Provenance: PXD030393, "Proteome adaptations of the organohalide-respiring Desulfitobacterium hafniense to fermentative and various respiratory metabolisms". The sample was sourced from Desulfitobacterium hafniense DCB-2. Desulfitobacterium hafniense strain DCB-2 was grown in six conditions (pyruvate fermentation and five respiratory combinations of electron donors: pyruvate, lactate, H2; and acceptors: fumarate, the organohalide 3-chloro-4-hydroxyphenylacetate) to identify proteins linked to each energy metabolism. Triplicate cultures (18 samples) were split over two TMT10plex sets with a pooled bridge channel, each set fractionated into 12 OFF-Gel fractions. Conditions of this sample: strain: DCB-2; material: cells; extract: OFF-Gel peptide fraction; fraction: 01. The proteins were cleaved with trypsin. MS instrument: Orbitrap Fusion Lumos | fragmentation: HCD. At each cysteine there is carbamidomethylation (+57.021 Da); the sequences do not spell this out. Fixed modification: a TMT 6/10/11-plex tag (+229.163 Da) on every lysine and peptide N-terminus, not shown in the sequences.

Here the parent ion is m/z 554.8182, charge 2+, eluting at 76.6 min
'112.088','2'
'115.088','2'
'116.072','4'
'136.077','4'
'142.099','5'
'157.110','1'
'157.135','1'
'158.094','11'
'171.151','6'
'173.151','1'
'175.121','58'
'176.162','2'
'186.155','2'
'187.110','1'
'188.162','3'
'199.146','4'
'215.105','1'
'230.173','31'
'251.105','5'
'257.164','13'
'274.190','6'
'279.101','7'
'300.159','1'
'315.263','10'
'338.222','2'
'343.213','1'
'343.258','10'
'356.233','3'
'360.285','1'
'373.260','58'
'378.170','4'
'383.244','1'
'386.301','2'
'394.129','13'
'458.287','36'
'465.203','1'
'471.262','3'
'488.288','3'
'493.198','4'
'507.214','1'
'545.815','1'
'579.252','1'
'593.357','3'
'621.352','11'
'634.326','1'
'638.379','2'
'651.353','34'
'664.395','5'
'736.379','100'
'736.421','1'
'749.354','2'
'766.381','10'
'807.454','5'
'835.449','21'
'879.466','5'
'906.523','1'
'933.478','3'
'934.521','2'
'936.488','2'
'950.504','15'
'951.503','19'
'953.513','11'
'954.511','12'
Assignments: y1 +R = 175.121, y2 +V = 274.190, y3 +V = 373.260, y4 +D = 488.288, y5 +Y = 651.353, y6 +D = 766.381, b1 +I = 343.258, b2 +D = 458.287, b3 +Y = 621.352, b4 +D = 736.379, b5 +V = 835.449, b6 +V = 934.521, y1-18 = 157.110, y1-17 = 158.094, y2-17 = 257.164, y3-17 = 356.233, y4-17 = 471.262, y5-17 = 634.326, y6-17 = 749.354, a1 = 315.263, a3 = 593.357, a5 = 807.454, a6 = 906.523, precursor-18^2 = 545.815, int VV-28 = 171.151, int DV-28 = 187.110, int VV = 199.146, int DV = 215.105, int DY-28 = 251.105, int DY = 279.101, int YDV = 378.170, int DYD = 394.129, int DYDV = 493.198, imm R-17 = 112.088, imm Y = 136.077, intact tag = 230.173
Sequence: IDYDVVR
Conf.: 0.99
Alternatives: none
PTMs: only the fixed ones
Calculated mass: 1107.6127 Da
Precursor error: +8.2 ppm
Intensity explained: 82%
Bonds covered: 6 of 6
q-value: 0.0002
From protein: Serine hydroxymethyltransferase (glyA, B8FZ69)
Position in protein: 154-160
Organism: Desulfitobacterium hafniense
Observed mass: 1107.622 Da